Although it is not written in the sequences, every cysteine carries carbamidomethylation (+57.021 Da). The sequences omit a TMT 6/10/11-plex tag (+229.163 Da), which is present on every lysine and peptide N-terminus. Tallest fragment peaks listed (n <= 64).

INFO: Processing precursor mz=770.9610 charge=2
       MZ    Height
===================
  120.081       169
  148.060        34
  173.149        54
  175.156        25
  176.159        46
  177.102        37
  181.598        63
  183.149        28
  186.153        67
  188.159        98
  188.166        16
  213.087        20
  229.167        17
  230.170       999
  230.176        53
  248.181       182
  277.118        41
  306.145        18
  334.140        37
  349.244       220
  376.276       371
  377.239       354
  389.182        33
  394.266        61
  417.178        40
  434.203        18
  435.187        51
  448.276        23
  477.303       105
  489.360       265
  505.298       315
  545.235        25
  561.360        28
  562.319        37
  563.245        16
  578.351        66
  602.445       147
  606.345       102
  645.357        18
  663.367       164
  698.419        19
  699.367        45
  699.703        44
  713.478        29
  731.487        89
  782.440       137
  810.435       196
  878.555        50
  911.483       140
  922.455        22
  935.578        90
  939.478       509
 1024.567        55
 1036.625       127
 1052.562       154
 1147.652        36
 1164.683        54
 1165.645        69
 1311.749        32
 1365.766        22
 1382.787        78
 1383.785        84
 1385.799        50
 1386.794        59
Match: FQTGFEILK
Conf.: confident
Modified residues: only the fixed ones | Chemical formula: C68[13C]8H119N13[15N]2O18 | Calculated monoisotopic mass: 1539.9067 Da | Mass error: +0.5 ppm | Share of listed intensity explained: 78% | Cleavages seen: 8 of 8 | Protein: Zinc finger ZZ-type and EF-hand domain containing 1 (Zzef1, D3ZG78) | Position in protein: 2806-2814 | Organism: Rattus norvegicus | Observed mass: 1539.907 Da | Residues the ladder does not order: none
Assigned peaks: y1 376.276; y2 489.360; y3 602.445; y4 731.487; y5 878.555; y6 935.578; y7 1036.625; y8 1164.683; b1 377.239; b2 505.298; b3 606.345; b4 663.367; b5 810.435; b6 939.478; b7 1052.562; b8 1165.645; y4-H2O 713.478; b4-H2O 645.357; b6-NH3 922.455; a1 349.244; a2 477.303; a3 578.351; a5 782.440; a6 911.483; a7 1024.567; internal-FE 277.118; internal-TGF 306.145; internal-GFE 334.140; internal-QTGF 434.203; internal-TGFE 435.187; Imm-F 120.081; tag ion 230.170

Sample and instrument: The specimen is from Rattus norvegicus. Brain proteomes of two parental rat strains and 29 HXB/BXH recombinant inbred strains were profiled by TMT-based proteomics to map genetic regulation of protein expression. Runs are fractions of pooled TMT-labelled samples, so individual strains are mixed within each run. Sample conditions: material: whole brain. Digestion: trypsin. Run on Orbitrap Fusion, fragmented with HCD.